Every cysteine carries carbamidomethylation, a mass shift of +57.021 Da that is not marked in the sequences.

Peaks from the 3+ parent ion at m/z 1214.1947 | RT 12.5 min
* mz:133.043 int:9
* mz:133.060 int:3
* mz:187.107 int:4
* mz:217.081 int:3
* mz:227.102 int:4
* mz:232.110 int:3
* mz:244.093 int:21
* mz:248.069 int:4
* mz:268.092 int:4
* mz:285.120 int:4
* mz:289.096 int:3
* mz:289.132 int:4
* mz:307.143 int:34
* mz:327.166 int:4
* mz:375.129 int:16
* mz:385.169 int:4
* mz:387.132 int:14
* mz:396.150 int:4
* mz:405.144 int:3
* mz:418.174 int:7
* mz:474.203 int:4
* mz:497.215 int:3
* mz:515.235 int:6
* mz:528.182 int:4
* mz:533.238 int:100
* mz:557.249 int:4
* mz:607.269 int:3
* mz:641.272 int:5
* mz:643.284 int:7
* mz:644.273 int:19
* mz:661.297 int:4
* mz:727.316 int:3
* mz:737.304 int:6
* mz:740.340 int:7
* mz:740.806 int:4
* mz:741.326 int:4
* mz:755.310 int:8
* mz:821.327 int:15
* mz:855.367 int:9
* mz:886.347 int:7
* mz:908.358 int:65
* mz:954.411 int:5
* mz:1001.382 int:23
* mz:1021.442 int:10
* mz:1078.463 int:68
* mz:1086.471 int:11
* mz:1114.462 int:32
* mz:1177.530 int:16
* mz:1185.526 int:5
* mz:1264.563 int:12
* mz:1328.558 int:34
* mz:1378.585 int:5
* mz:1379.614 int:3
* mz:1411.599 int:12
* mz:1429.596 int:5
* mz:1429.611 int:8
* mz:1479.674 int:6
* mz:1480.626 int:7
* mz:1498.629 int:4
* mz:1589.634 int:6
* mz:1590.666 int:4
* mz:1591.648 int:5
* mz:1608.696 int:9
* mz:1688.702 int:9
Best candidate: DQMVGSHMDLVDTCVGTSVETNSVGISCQPECK
Estimated confidence: confident, 99%
Calculated mass: 3639.5620 Da
Precursor error: +0.1 ppm
Matched intensity: 84%
Measured neutral mass: 3639.562 Da
Stretches of unproven order: D1-Q2, G5-H7, G16-V19, E20-N22, P30-E31, C32-K33
Ion assignments: imm C(cam) (133.043), SV internal (187.107), DT internal (217.081), PE internal (227.102), b2 (244.093), SC internal (248.069), CQ internal (289.096), y2-H2O (289.132), y2 (307.143), b3 (375.129), PEC internal (387.132), y3-H2O (418.174), b4 (474.203), HMDL internal (497.215), y4 (533.238), b11++ (607.269), y5-H2O (643.284), y5-NH3 (644.273), y5 (661.297), a7 (727.316), b7-H2O (737.304), b7 (755.310), y6 (821.327), b8 (886.347), y7 (908.358), b9 (1001.382), y8 (1021.442), y9 (1078.463), a10 (1086.471), b10 (1114.462), y10 (1177.530), y11 (1264.563), b12 (1328.558), b13-H2O (1411.599), b13 (1429.611), b14 (1589.634), y14 (1608.696), b15 (1688.702)

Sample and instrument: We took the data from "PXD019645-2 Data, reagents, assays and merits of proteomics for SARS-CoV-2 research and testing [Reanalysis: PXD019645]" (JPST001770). Peptides were produced with trypsin as the protease. Spectrometer: Orbitrap Fusion Lumos.